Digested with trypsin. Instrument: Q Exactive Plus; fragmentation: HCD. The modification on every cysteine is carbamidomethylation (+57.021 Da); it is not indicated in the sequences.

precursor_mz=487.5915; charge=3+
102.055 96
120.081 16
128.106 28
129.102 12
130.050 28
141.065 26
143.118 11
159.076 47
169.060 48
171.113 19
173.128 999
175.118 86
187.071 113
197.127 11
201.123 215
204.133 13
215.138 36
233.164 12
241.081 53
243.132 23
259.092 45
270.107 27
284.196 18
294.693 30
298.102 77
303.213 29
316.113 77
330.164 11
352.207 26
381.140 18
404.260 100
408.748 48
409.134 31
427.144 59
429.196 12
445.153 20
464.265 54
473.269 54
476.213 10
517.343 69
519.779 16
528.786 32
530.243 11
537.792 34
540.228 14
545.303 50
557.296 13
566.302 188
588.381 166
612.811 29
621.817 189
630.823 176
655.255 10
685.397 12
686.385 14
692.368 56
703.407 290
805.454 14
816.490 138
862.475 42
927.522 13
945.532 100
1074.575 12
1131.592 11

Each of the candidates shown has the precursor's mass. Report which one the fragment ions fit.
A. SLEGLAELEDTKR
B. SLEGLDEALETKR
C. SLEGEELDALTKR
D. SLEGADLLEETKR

Option C. How many b and y ions match? 10 for A, 10 for B, 19 for C and 10 for D.

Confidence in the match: confident
What each peak is: 173.128 [a2] | 703.407 [y6] | 201.123 [b2] | 621.817 [y11-H2O++] | 566.302 [y10++] | 630.823 [y11++] | 588.381 [y5] | 816.490 [y7] | 187.071 [EG internal] | 945.532 [y8] | 404.260 [y3] | 102.055 [imm(E)] | 175.118 [y1] | 298.102 [EGE-H2O internal] | 316.113 [EGE internal] | 517.343 [y4] | 464.265 [y8-H2O++] | 473.269 [y8++] | 241.081 [EE-H2O internal] | 408.748 [y7++] | 169.060 [EG-H2O internal] | 159.076 [EG-CO internal] | 259.092 [EE internal] | 215.138 [LT internal] | 537.792 [y9++] | 528.786 [y9-H2O++] | 294.693 [y5++] | 303.213 [y2] | 352.207 [y6++] | 243.132 [LE internal] | 445.153 [EGEE internal] | 686.385 [y6-NH3] | 557.296 [y10-H2O++] | 927.522 [y8-H2O] | 1074.575 [y9] | 685.397 [y6-H2O] | 429.196 [LEGE internal] | 330.164 [b3] | 1131.592 [y10] | 197.127 [LT-H2O internal]